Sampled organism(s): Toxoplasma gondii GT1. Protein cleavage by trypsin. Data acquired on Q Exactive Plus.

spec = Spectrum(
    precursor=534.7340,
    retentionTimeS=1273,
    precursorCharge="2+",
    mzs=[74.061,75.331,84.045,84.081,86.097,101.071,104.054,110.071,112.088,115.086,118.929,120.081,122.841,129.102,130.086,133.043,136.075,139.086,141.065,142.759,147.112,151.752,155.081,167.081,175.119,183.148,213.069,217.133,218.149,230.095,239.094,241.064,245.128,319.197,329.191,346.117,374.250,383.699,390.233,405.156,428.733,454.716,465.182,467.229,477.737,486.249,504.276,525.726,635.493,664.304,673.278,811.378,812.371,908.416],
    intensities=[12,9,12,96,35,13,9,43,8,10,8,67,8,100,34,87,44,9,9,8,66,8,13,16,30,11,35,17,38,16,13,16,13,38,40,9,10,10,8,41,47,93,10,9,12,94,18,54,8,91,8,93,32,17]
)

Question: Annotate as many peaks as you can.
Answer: 74.061 immonium T; 84.081 immonium K-NH3; 120.081 immonium F; 129.102 y1-H2O; 130.086 y1-NH3; 133.043 a1; 147.112 y1; 217.133 internal PF-CO; 218.149 y2; 230.095 a2; 245.128 internal PF; 319.197 y3; 346.117 internal C(cam)NA; 390.233 y4; 405.156 b3; 454.716 y8^2+; 504.276 y5; 525.726 precursor-H2O^2+; 664.304 y6; 811.378 y7

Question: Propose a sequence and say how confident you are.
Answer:
  C(cam)PFC(cam)NATAK (0.99)

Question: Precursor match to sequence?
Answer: Since the calculated m/z is 534.7337, the error works out to +0.6 ppm.

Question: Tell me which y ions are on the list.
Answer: y1, y2, y3, y4, y5, y6, y7 and y8.

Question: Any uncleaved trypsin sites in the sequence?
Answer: Count: 0.

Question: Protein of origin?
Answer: Putative coatomer protein complex, subunit alpha (TGGT1_240650, A0A125YGM0), residues 1263 to 1271.